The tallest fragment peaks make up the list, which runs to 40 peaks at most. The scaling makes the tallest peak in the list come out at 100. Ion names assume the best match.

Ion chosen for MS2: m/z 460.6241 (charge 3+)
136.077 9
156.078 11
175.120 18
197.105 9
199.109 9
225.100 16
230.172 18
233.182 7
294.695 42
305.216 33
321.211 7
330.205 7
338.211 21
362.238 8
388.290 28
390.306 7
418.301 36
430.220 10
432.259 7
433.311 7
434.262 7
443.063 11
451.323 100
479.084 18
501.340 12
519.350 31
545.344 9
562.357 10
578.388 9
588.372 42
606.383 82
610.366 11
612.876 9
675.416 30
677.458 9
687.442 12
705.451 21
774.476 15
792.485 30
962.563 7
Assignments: 197.105 int(SH-CO) | 225.100 int(SH) | 294.695 y2++ | 305.216 tag ion | 338.211 y3++ | 390.306 a1 | 418.301 b1 | 433.311 y1-H2O | 451.323 y1 | 501.340 b2-H2O | 519.350 b2 | 578.388 a3 | 606.383 b3 | 675.416 y3 | 677.458 a4 | 687.442 b4-H2O | 705.451 b4 | 792.485 b5 | 962.563 y6
Likeliest peptide: (tmtpro)-LTSVSHK(tmtpro) [near certain]
Mods: a TMTpro tag on the N-terminus and a TMTpro tag on K7
Calculated mass: 1378.8429 Da
Precursor error: +5.4 ppm
Bonds covered: 6 of 6
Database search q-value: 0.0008
Taxon: Mus musculus
Precursor neutral mass: 1378.850 Da

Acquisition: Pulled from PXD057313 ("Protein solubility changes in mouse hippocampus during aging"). Organism(s): Mus musculus. The sample: run type: fraction series; material: hippocampus; fraction: 11. Digest: trypsin. Fragmentation was carried out by HCD, with Orbitrap Exploris 480 as the instrument.